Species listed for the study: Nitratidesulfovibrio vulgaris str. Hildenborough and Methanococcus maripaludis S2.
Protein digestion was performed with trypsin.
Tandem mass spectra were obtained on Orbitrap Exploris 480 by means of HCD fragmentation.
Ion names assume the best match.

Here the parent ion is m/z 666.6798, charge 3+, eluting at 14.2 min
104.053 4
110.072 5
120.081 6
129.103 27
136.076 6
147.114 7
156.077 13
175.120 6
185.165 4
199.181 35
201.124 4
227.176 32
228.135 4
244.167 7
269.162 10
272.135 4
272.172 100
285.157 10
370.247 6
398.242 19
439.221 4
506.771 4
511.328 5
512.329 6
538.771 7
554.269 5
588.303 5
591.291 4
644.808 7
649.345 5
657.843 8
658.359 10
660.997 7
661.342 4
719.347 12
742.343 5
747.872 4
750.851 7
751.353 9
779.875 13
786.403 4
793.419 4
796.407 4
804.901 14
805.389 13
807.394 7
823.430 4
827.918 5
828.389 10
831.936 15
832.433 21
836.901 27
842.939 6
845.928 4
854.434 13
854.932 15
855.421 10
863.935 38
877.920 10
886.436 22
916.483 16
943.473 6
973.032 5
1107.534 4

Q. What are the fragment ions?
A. y1 175.120; y2 272.172; y8^2 538.771; y10^2 644.808; y12^2 751.353; y13^2 779.875; y14^2 836.901; y15^2 886.436; y15^3 591.291; b2 227.176; b15^2 863.935; y8-CH4SO^2 506.771; y14-CH4SO^2 804.901; y14-NH3^2 828.389; y15-CH4SO^2 854.434; y15-NH3^2 877.920; b15-H2O^2 854.932; b15-NH3^2 855.421; a2 199.181; precursor-NH3^3 660.997; int(RD) 272.135; immonium M 104.053

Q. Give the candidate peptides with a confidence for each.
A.
1. ILVNGNVPDTEM[Oxidation]RRDPR, probability 99%